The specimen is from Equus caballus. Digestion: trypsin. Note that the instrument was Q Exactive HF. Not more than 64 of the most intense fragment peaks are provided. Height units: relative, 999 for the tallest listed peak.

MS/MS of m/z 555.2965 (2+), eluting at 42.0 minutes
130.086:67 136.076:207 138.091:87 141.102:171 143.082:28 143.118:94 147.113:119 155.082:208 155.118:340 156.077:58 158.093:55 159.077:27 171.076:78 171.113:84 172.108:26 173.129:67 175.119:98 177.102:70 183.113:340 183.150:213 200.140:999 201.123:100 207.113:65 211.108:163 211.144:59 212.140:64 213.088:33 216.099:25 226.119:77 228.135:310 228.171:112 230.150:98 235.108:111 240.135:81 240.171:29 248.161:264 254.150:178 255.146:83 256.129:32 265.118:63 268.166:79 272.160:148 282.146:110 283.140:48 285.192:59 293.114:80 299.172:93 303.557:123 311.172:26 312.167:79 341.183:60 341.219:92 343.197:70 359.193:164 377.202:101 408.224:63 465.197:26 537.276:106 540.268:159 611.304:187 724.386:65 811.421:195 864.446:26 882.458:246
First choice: NLASLAYETK
Match confidence: 99%
Mods: none; Formula: C49H80N12O17; Theoretical neutral mass: 1108.5764 Da; Intensity explained: 62%; Bonds covered: 8 of 9; Taxon: Equus caballus; Precursor neutral mass: 1108.578 Da
Fragment assignments:
130.086 67 y1-NH3
136.076 207 Y immonium
138.091 87 ?
141.102 171 ?
143.082 28 ?
143.118 94 ?
147.113 119 y1
155.082 208 ?
155.118 340 ?
156.077 58 ?
158.093 55 ?
159.077 27 internal AS
171.076 78 ?
171.113 84 ?
172.108 26 ?
173.129 67 internal SL-CO
175.119 98 ?
177.102 70 ?
183.113 340 internal SL-H2O
183.150 213 ?
200.140 999 a2
201.123 100 internal SL
207.113 65 internal AY-CO
211.108 163 b2-NH3
211.144 59 ?
212.140 64 ?
213.088 33 ?
216.099 25 ?
226.119 77 ?
228.135 310 b2
228.171 112 ?
230.150 98 y2-H2O
235.108 111 internal AY
240.135 81 ?
240.171 29 ?
248.161 264 y2
254.150 178 internal LAS-H2O
255.146 83 ?
256.129 32 ?
265.118 63 internal YE-CO
268.166 79 ?
272.160 148 internal LAS
282.146 110 b3-NH3
283.140 48 ?
285.192 59 ?
293.114 80 internal YE
299.172 93 b3
303.557 123 ?
311.172 26 ?
312.167 79 ?
341.183 60 ?
341.219 92 ?
343.197 70 internal ASLA
359.193 164 y3-H2O
377.202 101 y3
408.224 63 ?
465.197 26 internal AYET
537.276 106 ?
540.268 159 y4
611.304 187 y5
724.386 65 y6
811.421 195 y7
864.446 26 y8-H2O
882.458 246 y8